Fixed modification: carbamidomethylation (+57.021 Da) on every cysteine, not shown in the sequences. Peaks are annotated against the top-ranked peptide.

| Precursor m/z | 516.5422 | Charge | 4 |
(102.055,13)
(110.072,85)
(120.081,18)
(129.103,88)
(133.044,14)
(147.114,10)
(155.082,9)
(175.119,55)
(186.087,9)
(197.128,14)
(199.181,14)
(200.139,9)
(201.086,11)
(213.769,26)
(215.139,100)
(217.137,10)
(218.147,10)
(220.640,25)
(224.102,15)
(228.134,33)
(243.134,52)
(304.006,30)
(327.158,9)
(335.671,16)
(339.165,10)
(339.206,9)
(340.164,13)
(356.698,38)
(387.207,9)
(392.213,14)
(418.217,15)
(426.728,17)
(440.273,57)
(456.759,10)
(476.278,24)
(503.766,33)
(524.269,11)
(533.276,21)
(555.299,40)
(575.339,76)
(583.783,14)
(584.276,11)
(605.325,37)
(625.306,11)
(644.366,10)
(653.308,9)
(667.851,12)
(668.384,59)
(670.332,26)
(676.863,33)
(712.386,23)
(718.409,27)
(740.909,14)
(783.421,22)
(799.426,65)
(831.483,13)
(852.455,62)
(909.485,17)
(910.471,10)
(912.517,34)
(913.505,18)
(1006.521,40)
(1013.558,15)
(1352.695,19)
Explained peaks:
| m/z | ion |
|---|---|
| 175.119 | y1+ |
| 440.273 | y3+ |
| 220.640 | y3++ |
| 555.299 | y4+ |
| 668.384 | y5+ |
| 799.426 | y6+ |
| 912.517 | y7+ |
| 456.759 | y7++ |
| 1013.558 | y8+ |
| 676.863 | y11++ |
| 740.909 | y12++ |
| 243.134 | b2+ |
| 667.851 | y11-H2O++ |
| 215.139 | a2+ |
| 200.139 | internal LN-CO |
| 228.134 | internal LN |
| 340.164 | internal PNQ |
| 102.055 | imm. E |
| 110.072 | imm. H |
Sequence: IELNLKPNQTLMIDHKR - 99%
PTMs: none | Elemental formula: C90H155N27O26S | Calculated monoisotopic mass: 2062.1357 Da | Explained intensity: 43% | Bonds covered: 10 of 16 | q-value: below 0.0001 | Measured neutral mass: 2062.140 Da | Stretches of unproven order: I1-E2, L3-L5, P7-Q9, H15-K16

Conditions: The sample comes from Helicobacter cinaedi CCUG 18818 = ATCC BAA-847. Experimental condition: strain: ATCC BAA-847. Proteolysis was carried out with trypsin. Spectrometer: Q Exactive HF.